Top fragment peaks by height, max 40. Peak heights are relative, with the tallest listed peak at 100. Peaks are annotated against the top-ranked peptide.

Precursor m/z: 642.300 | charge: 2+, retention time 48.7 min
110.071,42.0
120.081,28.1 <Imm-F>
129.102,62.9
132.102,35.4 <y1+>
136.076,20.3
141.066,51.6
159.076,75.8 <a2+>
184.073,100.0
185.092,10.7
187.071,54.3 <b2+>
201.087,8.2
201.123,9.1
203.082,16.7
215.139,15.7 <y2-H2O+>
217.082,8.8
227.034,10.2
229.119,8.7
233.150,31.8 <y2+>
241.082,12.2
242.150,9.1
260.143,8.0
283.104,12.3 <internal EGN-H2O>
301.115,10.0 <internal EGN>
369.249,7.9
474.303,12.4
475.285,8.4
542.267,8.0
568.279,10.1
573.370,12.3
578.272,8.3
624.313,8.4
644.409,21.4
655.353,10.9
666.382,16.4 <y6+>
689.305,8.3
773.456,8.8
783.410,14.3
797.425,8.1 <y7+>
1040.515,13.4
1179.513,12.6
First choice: GEEGNMKFGTTL, 0.90
Modified residues: none | Chemical formula: C54H86N14O20S | Calculated monoisotopic mass: 1282.5864 Da | Intensity explained: 35% | Backbone bonds with an ion: 5 of 11 | Source protein: Antizyme inhibitor 1 (AZIN1, O14977) | Position in protein: 163-174

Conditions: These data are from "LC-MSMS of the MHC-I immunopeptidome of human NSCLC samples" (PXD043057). The sample analysed here came from Homo sapiens. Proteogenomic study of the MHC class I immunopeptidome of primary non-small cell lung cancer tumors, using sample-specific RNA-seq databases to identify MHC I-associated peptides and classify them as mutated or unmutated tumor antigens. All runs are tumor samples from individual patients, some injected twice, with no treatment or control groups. Recorded for this sample: material: lung tumor tissue; clinical group: non-small cell lung carcinoma; extract: MHC class I immunoprecipitation (W6/32), eluted peptides. No digest: the peptides were measured without adding a protease. Spectra were acquired on orbitrap.